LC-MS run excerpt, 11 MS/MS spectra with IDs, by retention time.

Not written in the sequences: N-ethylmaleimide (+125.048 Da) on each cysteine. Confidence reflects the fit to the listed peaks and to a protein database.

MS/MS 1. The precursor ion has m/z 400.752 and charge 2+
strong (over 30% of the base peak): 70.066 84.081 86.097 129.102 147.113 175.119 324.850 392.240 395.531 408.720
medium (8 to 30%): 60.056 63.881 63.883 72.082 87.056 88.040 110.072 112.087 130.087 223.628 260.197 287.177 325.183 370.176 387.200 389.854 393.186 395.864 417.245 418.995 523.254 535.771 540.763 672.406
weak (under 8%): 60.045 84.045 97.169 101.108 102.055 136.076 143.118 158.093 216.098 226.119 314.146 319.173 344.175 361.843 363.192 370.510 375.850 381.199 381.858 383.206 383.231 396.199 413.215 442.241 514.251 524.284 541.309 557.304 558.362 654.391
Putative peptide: KNQAVLK
Conf.: 99%
Monoisotopic mass: 799.4916 Da
Intensity explained: 44%
Annotated peaks:
- 84.08: K-NH3 immonium
- 129.10: y1-H2O
- 147.11: y1
- 86.10: L/I immonium
- 392.24: p-NH3 2+
- 672.41: y6
- 130.09: y1-NH3
- 260.20: y2
- 87.06: N immonium
- 72.08: V immonium
- 541.31: b5
- 314.15: NQA internal
- 654.39: b6
- 226.12: b2-NH3
- 524.28: b5-NH3
- 101.11: a1
- 84.05: Q-NH3 immonium
- 413.22: NQAV internal
- 558.36: y5
- 442.24: b4

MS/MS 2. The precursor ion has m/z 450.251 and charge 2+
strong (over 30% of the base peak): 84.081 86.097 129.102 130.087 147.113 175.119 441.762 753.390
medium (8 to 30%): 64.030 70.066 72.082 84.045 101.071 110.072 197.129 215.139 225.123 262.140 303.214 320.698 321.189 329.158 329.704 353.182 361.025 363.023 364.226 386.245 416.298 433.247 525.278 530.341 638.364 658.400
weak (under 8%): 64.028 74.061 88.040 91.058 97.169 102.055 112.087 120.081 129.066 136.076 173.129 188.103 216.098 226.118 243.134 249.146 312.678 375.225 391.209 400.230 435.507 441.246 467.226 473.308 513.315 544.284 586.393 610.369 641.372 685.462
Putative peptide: GDRPVLDK
Conf.: 95%
Monoisotopic mass: 898.4872 Da
Intensity explained: 41%
Annotated peaks:
- 147.11: y1
- 129.10: y1-H2O
- 84.08: K-NH3 immonium
- 86.10: L/I immonium
- 753.39: b7
- 130.09: y1-NH3
- 262.14: y2
- 364.23: y6 2+
- 638.36: b6
- 72.08: V immonium
- 70.07: P immonium
- 525.28: b5
- 329.16: b3
- 610.37: a6
- 112.09: R-NH3 immonium
- 88.04: D immonium
- 375.23: y3
- 441.25: p-H2O 2+

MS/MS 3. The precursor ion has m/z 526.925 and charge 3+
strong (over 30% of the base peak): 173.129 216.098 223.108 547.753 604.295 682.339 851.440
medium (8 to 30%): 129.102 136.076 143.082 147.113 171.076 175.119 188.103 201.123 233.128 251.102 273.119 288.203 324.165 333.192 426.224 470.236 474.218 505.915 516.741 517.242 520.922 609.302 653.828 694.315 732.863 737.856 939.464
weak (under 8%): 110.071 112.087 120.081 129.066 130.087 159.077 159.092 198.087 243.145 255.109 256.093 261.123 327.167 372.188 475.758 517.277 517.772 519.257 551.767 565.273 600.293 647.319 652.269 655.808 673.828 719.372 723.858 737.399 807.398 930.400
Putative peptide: NTGVLFANDSNRDR
Conf.: 99%
Monoisotopic mass: 1577.7546 Da
Intensity explained: 49%
Annotated peaks:
- 682.34: y12 2+
- 604.30: y10 2+
- 547.75: y9 2+
- 216.10: b2
- 188.10: a2
- 474.22: y8 2+
- 175.12: y1
- 653.83: y11 2+
- 324.17: y5 2+
- 273.12: b3
- 732.86: y13 2+
- 520.92: p-H2O 3+
- 694.32: b13-NH3 2+
- 120.08: F immonium
- 255.11: b3-H2O
- 159.08: TG internal
- 372.19: b4
- 198.09: b2-H2O
- 256.09: b3-NH3
- 647.32: y5
- 930.40: y8-NH3
- 673.83: y12-NH3 2+
- 112.09: R-NH3 immonium
- 723.86: y13-H2O 2+

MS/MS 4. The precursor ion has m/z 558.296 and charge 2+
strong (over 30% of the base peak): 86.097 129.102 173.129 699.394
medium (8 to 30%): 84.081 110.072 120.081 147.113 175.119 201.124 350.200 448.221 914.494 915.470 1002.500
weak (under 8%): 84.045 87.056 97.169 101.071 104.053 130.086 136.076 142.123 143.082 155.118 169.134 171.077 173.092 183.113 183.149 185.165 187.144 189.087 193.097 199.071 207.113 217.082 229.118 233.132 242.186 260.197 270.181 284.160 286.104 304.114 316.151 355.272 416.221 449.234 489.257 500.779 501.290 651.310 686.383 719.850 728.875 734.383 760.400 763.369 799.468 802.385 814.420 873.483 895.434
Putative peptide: ISTDPLWQR
Conf.: 99%
Monoisotopic mass: 1114.5771 Da
Intensity explained: 55%
Annotated peaks:
- 86.10: L/I immonium
- 699.39: y5
- 173.13: a2
- 201.12: b2
- 915.47: y7
- 1002.50: y8
- 350.20: y5 2+
- 175.12: y1
- 84.05: Q-NH3 immonium
- 814.42: y6
- 449.23: y7-H2O 2+
- 489.26: y3
- 171.08: ST-H2O internal
- 183.11: b2-H2O
- 217.08: TD internal
- 189.09: ST internal
- 101.07: Q immonium
- 199.07: TD-H2O internal
- 284.16: b3-H2O
- 286.10: STD-H2O internal
- 304.11: STD internal

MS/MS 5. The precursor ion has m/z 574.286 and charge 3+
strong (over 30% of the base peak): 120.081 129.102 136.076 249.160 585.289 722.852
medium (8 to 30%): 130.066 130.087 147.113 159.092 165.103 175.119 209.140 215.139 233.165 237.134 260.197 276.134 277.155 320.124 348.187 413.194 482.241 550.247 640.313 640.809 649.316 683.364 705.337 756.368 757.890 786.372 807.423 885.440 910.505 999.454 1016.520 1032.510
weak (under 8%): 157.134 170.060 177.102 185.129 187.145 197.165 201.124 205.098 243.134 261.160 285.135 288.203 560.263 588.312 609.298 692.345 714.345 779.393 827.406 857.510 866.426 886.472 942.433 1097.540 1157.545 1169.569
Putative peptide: YIFQHFVHVSDNSK
Conf.: 99%
Monoisotopic mass: 1719.8369 Da
Intensity explained: 68%
Annotated peaks:
- 136.08: Y immonium
- 249.16: a2
- 120.08: F immonium
- 722.85: y12 2+
- 585.29: y10 2+
- 129.10: y1-H2O
- 147.11: y1
- 649.32: y6
- 550.25: y5
- 277.16: b2
- 237.13: VH internal
- 786.37: y7
- 209.14: VH-CO internal
- 413.19: FQH internal
- 233.17: IF-CO internal
- 640.81: y11-NH3 2+
- 885.44: y8
- 1032.51: y9
- 130.09: y1-NH3
- 348.19: y3
- 640.31: y11-H2O 2+
- 276.13: FQ internal
- 714.35: y12-NH3 2+
- 1169.57: y10
- 779.39: y13 2+
- 560.26: FQHF internal
- 285.14: HF internal
- 261.16: IF internal

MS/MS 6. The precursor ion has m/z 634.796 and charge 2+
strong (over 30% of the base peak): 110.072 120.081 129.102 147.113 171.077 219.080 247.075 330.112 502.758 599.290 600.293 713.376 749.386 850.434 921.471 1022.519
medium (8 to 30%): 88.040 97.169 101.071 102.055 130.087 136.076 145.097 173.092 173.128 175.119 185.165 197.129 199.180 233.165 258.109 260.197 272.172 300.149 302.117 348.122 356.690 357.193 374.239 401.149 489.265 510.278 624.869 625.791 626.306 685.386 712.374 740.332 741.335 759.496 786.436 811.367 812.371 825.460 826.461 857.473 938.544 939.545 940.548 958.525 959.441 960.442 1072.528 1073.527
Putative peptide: DMTATLM[+15.9949]DNLK
Conf.: 99%
Monoisotopic mass: 1267.5788 Da
Intensity explained: 46%
Annotated peaks:
- 219.08: a2
- 850.43: y7
- 247.08: b2
- 129.10: y1-H2O
- 147.11: y1
- 921.47: y8
- 330.11: b3-H2O
- 502.76: y9-H2O 2+
- 1022.52: y9
- 749.39: y6
- 348.12: b3
- 786.44: y7-CH4SO
- 130.09: y1-NH3
- 489.27: y4
- 260.20: y2
- 401.15: b4-H2O
- 685.39: y6-CH4SO
- 857.47: y8-CH4SO
- 958.53: y9-CH4SO
- 88.04: a1
- 374.24: y3
- 625.79: p-H2O 2+

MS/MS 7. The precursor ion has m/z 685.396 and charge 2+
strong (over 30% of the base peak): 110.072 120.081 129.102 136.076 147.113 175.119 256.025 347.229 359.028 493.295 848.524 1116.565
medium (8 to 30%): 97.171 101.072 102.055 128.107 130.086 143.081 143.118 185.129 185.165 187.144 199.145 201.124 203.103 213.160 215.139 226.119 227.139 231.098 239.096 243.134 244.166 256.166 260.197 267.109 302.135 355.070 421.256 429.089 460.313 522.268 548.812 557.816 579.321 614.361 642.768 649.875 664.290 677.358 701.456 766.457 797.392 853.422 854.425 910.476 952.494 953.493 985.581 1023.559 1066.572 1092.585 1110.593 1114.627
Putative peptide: AAIEHFQIISLK
Conf.: 99%
Monoisotopic mass: 1368.7765 Da
Intensity explained: 58%
Annotated peaks:
- 129.10: y1-H2O
- 147.11: y1
- 120.08: F immonium
- 110.07: H immonium
- 493.30: y8 2+
- 347.23: y3
- 848.52: y7
- 797.39: b7
- 985.58: y8
- 101.07: Q immonium
- 1114.63: y9
- 130.09: y1-NH3
- 910.48: b8
- 260.20: y2
- 614.36: y10 2+
- 649.88: y11 2+
- 243.13: IE internal
- 557.82: y9 2+
- 548.81: y9-H2O 2+
- 522.27: b5
- 256.17: b3
- 1023.56: b9
- 1092.59: b10-H2O
- 185.13: AI internal
- 1110.59: b10
- 215.14: IE-CO internal
- 460.31: y4
- 267.11: EH internal
- 102.06: E immonium
- 701.46: y6
- 201.12: IS internal
- 143.08: b2

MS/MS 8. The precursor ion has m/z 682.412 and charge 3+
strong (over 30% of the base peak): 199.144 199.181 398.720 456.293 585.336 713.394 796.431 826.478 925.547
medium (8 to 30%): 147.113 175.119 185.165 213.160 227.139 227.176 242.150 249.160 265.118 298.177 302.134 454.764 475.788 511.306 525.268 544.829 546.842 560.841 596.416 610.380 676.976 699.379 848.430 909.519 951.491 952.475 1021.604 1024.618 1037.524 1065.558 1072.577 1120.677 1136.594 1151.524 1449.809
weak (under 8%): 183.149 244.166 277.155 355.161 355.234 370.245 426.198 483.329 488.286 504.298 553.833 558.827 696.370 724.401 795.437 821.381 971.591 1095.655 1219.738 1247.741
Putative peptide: IIQKLPEQAVVLQEPIAR
Conf.: 99%
Monoisotopic mass: 2044.2045 Da
Intensity explained: 58%
Annotated peaks:
- 826.48: y7
- 713.39: y6
- 925.55: y8
- 456.29: y4
- 199.18: a2
- 585.34: y5
- 199.14: VV internal
- 185.17: VL-CO internal
- 511.31: b9 2+
- 1021.60: b9
- 560.84: b10 2+
- 175.12: y1
- 227.18: b2
- 1120.68: b10
- 596.42: b5
- 213.16: VL internal
- 1024.62: y9
- 475.79: b8 2+
- 242.15: IQ internal
- 1449.81: y13
- 454.76: y8-NH3 2+
- 525.27: PEQAV internal
- 610.38: b11 2+
- 504.30: y9-NH3 2+
- 426.20: PEQA internal
- 355.23: b3
- 483.33: b4
- 696.37: y6-NH3
- 1095.66: y10
- 370.25: IQK internal
- 1219.74: b11
- 355.16: PEQ internal
Likely also present: EYKKPVLIYLPPNAELR, charge 3, m/z 681.73; its peaks: y4 488.29, y6 699.38, y7 796.43, y8 909.52, b8 971.59, y9 1072.58, b10 1247.74

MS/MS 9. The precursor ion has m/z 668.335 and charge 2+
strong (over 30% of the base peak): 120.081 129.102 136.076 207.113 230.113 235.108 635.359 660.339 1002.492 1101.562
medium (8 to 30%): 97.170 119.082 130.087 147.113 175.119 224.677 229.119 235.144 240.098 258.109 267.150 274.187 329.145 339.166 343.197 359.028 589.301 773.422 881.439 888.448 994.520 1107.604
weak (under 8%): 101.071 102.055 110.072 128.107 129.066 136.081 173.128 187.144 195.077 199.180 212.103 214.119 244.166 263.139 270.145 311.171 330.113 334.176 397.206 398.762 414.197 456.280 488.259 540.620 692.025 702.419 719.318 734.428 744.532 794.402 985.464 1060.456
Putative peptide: AYVNDLATCIK
Conf.: 99%
Monoisotopic mass: 1334.6540 Da
Intensity explained: 55%
Annotated peaks:
- 207.11: a2
- 235.11: b2
- 136.08: Y immonium
- 1002.49: y8
- 1101.56: y9
- 660.34: y5
- 129.10: y1-H2O
- 147.11: y1
- 888.45: y7
- 773.42: y6
- 589.30: y4
- 235.14: YV-CO internal
- 130.09: y1-NH3
- 229.12: DL internal
- 329.15: VND internal
- 214.12: VN internal
- 334.18: b3
- 263.14: YV internal
- 488.26: y3
- 330.11: TC internal
- 985.46: y8-NH3
- 414.20: NDLA internal

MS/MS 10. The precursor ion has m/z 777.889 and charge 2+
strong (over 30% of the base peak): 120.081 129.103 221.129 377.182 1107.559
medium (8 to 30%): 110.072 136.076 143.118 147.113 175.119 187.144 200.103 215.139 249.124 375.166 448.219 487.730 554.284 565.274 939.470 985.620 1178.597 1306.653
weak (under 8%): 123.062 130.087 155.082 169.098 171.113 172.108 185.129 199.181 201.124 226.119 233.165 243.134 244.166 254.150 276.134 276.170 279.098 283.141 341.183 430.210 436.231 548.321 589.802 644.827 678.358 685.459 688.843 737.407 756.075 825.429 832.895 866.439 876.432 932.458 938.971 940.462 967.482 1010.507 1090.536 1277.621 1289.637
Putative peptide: TFQAPANFIENFR
Conf.: 99%
Monoisotopic mass: 1553.7627 Da
Intensity explained: 58%
Annotated peaks:
- 1107.56: y9
- 221.13: a2
- 120.08: F immonium
- 377.18: b3
- 1178.60: y10
- 249.12: b2
- 175.12: y1
- 554.28: y9 2+
- 939.47: y7
- 200.10: QA internal
- 448.22: b4
- 215.14: IE-CO internal
- 1306.65: y11
- 565.27: y4
- 644.83: y11-H2O 2+
- 825.43: y6
- 243.13: IE internal
- 1010.51: y8
- 276.13: FQ internal
- 436.23: y3
- 283.14: PAN internal
- 678.36: y5
- 172.11: QA-CO internal
- 589.80: y10 2+
- 169.10: AP internal
- 430.21: b4-H2O
- 1289.64: y11-NH3
- 1090.54: y9-NH3

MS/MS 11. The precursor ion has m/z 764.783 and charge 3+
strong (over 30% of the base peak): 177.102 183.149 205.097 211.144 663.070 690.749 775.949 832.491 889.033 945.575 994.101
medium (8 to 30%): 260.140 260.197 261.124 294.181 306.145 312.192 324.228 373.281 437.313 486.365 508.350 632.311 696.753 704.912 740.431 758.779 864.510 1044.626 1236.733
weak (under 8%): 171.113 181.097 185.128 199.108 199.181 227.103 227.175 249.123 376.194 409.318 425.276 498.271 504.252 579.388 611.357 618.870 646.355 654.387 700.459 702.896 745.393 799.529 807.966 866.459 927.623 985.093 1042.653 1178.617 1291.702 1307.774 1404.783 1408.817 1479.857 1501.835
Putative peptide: GFTPLILAATAGHDKVVDILLK
Conf.: 99%
Monoisotopic mass: 2291.3253 Da
Intensity explained: 86%
Annotated peaks:
- 832.49: y16 2+
- 994.10: y19 2+
- 889.03: y17 2+
- 775.95: y15 2+
- 663.07: y19 3+
- 177.10: a2
- 205.10: b2
- 211.14: PL internal
- 945.58: y18 2+
- 183.15: PL-CO internal
- 306.15: b3
- 324.23: PLI internal
- 740.43: y14 2+
- 486.37: y4
- 758.78: p-H2O 3+
- 696.75: y20 3+
- 1044.63: y20 2+
- 260.20: y2
- 294.18: TPL-H2O internal
- 312.19: TPL internal
- 704.91: y13 2+
- 373.28: y3
- 437.31: PLIL internal
- 1236.73: y11
- 508.35: PLILA internal
- 181.10: TP-H2O internal
- 927.62: y8
- 654.39: y12 2+
- 425.28: TPLI internal
- 1042.65: y9
- 199.18: LI-CO internal
- 498.27: b5-H2O
- 199.11: TP internal
- 611.36: b6-H2O
- 227.18: LI internal
- 799.53: y7
- 1307.77: y12
- 1479.86: y14
- 618.87: y11 2+
- 700.46: y6
- 171.11: TP-CO internal
- 1408.82: y13
- 579.39: PLILAA internal
- 985.09: y19-H2O 2+
- 185.13: LA internal
- 249.12: FT internal

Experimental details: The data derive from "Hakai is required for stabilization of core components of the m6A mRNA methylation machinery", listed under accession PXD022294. The material is from Drosophila melanogaster. Sample conditions: strain: S2R+; material: cells; genotype: control knockdown (lacZ dsRNA). Enzymatic digestion was performed using trypsin. The measurements used Q Exactive Plus as the mass spectrometer and HCD for fragmentation.